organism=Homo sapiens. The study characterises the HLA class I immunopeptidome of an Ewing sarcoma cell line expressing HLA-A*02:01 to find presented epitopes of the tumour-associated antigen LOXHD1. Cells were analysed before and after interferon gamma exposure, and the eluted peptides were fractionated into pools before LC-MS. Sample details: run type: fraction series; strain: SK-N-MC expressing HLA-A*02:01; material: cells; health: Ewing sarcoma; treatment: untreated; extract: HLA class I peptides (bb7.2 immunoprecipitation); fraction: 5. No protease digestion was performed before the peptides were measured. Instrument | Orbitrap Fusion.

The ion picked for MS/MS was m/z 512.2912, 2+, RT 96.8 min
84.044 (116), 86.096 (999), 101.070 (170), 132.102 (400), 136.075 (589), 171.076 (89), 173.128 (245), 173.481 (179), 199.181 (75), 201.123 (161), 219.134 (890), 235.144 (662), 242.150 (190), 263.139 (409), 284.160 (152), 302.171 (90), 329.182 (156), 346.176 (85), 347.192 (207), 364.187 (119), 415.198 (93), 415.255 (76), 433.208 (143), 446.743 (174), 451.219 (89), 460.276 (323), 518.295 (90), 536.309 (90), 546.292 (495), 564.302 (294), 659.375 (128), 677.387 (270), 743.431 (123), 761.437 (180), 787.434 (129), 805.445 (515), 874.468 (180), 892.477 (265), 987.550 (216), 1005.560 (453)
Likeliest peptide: YVTSILQSL, probability 99%
Theoretical neutral mass: 1022.5648 Da; Precursor mass error: +3.0 ppm; Matched intensity: 84%; Bonds covered: 7 of 8; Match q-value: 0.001
Peaks accounted for: y1 +L (132.102), y2 +S (219.134), y3 +Q (347.192), y4 +L (460.276), y7 +TSI (761.437), b2 +YV (263.139), b3 +T (364.187), b4 +S (451.219), b5 +I (564.302), b6 +L (677.387), b7 +Q (805.445), b8 +S (892.477), y2-H2O (201.123), y3-H2O (329.182), y7-H2O (743.431), b3-H2O (346.176), b4-H2O (433.208), b5-H2O (546.292), b6-H2O (659.375), b7-H2O (787.434), b8-H2O (874.468), a2 (235.144), a5 (536.309), LQ internal (242.150), TSI-H2O internal (284.160), TSI internal (302.171), TSIL internal (415.255), immonium Q-NH3 (84.044), immonium L/I (86.096), immonium Q (101.070), immonium Y (136.075)